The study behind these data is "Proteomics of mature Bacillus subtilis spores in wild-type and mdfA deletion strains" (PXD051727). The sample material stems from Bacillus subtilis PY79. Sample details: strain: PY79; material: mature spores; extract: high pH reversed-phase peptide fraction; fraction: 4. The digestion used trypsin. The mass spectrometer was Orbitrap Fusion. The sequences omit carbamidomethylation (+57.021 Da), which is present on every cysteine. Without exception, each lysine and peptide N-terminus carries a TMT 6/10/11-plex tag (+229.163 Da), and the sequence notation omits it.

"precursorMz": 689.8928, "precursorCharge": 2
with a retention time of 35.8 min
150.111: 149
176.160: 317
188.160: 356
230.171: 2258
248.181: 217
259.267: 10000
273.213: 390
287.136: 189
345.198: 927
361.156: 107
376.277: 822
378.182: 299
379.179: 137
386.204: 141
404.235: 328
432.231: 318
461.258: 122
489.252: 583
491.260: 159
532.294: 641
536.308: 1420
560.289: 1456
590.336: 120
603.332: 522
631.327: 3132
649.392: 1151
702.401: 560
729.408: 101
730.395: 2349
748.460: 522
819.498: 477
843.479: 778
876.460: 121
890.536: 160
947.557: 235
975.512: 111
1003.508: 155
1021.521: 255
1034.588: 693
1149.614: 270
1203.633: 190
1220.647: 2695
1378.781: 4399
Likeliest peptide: DSGAAVICK, 99%
Modified residues: only the fixed ones | Molecular formula: C53[13C]8H105N13[15N]2O18S | Monoisotopic mass: 1377.7692 Da | Error: +1.4 ppm | Share of listed intensity explained: 60% | Cleavages seen: 8 of 8 | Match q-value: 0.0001 | Order not shown by the fragments: none
Matched peaks: y1 (376.28) | y2 (536.31) | y3 (649.39) | y4 (748.46) | y5 (819.50) | y6 (890.54) | y7 (947.56) | y8 (1034.59) | b1 (345.20) | b2 (432.23) | b3 (489.25) | b4 (560.29) | b5 (631.33) | b6 (730.40) | b7 (843.48) | b8 (1003.51) | a2 (404.24) | a3 (461.26) | a4 (532.29) | a5 (603.33) | a6 (702.40) | a8 (975.51) | p (1378.78) | internal SGAA (287.14) | cleaved tag (230.17)